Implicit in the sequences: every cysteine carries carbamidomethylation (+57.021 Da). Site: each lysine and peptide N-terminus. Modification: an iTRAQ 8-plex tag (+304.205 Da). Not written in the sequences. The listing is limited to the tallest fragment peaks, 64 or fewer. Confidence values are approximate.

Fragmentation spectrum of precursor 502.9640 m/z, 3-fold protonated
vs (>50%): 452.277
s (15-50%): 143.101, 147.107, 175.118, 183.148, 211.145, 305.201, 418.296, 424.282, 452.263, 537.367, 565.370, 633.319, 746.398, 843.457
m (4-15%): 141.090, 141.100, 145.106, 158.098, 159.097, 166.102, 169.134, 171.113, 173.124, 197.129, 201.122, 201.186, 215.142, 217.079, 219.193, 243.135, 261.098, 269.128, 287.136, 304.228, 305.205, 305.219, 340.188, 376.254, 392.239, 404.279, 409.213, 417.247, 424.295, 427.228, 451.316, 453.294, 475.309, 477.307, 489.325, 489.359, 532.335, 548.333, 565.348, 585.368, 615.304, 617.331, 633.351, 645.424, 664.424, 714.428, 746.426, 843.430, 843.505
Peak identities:
* 175.118 = y1
* 417.247 = y3
* 633.319 = y5
* 746.398 = y6
* 843.457 = y7
* 452.277 = b1
* 565.370 = b2
* 664.424 = b3
* 287.136 = y2-NH3
* 615.304 = y5-H2O
* 424.282 = a1
* 537.367 = a2
* 340.188 = internal PIE
Candidates, best first:
- FLVPIESIER	99%
Monoisotopic mass: 1505.8760 Da; Mass error: -3.9 ppm; Backbone bonds with an ion: 7 of 9; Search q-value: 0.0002; Neutral mass: 1505.870 Da

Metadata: Origin (species): Felis catus. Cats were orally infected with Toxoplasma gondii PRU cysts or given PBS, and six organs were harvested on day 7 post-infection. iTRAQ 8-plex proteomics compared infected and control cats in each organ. Conditions of this sample: time: 7 days post-infection. The enzyme used for digestion was trypsin. Measured on TripleTOF 5600.